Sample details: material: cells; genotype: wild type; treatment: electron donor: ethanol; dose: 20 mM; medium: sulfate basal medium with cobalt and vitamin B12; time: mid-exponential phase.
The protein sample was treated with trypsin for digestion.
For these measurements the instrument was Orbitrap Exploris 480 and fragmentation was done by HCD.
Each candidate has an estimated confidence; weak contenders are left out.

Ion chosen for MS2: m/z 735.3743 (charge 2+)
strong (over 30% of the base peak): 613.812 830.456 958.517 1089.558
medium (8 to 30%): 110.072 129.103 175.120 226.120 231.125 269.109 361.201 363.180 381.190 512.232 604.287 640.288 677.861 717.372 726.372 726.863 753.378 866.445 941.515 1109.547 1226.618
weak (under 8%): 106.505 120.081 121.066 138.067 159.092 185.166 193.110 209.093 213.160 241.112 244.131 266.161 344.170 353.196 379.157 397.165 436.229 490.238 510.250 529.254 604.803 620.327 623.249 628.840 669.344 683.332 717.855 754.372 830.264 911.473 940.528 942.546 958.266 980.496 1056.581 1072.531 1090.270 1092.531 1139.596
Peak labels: 175.120 is y1 | 361.201 is y2 | 604.287 is y4 | 717.372 is y5 | 830.456 is y6 | 958.517 is y7 | 1089.558 is y8 | 1226.618 is y9 | 613.812 is y9 2+ | 677.861 is y10 2+ | 244.131 is b2 | 381.190 is b3 | 512.232 is b4 | 640.288 is b5 | 753.378 is b6 | 980.496 is b8 | 1109.547 is b9 | 344.170 is y2-NH3 | 1072.531 is y8-NH3 | 604.803 is y9-H2O 2+ | 669.344 is y10-NH3 2+ | 226.120 is b2-H2O | 363.180 is b3-H2O | 1092.531 is b9-NH3 | 353.196 is a3 | 726.372 is p-H2O 2+ | 726.863 is p-NH3 2+ | 241.112 is int(HM-CO) | 266.161 is int(KH) | 269.109 is int(HM) | 397.165 is int(HMQ) | 510.250 is int(HMQL) | 110.072 is H immonium | 159.092 is W immonium
Best match: DKHMQLLNEWR
Probability: 99%
Modified residues: none; Chemical formula: C64H100N20O18S; Share of listed intensity explained: 82%; Bonds covered: 10 of 10; From protein: Cytochrome C (C3Y92_18545, A0A4P6I522); Location: 52-62; Measured neutral mass: 1468.734 Da